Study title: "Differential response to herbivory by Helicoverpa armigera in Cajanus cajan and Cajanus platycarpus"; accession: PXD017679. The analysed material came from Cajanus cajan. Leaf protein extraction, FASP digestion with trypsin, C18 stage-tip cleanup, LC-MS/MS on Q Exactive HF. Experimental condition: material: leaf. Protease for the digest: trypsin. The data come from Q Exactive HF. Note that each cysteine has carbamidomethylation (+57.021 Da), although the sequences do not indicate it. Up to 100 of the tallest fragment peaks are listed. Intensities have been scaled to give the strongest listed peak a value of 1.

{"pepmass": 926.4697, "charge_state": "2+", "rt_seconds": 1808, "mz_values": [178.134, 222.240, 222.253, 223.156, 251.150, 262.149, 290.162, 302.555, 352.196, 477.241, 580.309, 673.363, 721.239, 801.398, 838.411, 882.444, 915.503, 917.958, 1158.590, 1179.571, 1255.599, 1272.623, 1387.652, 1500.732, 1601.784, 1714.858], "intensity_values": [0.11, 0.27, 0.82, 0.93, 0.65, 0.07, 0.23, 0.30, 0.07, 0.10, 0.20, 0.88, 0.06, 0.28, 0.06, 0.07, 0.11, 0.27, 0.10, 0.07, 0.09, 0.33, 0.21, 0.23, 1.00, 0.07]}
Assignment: HITLDNNENKPVTNSR
Match confidence: 99%
Modifications: none; Formula: C76H126N26O28; Mass error: +0.7 ppm; Matched intensity: 75%; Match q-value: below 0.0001; Protein match: YTH domain-containing family protein (KK1_021097, A0A151UBY2); Residues: 555-570; Stretches of unproven order: N7-E8, N9-K10, P11-V12, T13-N14, S15-R16
Explained peaks: y14 1601.784, a2 223.156, y6 673.363, b2 251.150, y11 1272.623, y14²⁺ 801.398, precursor-NH3²⁺ 917.958, y13 1500.732, y12 1387.652, b5 580.309, y8 915.503, y4 477.241, y10 1158.590, y11-NH3 1255.599, y15 1714.858, y2 262.149, b10 1179.571, b3 352.196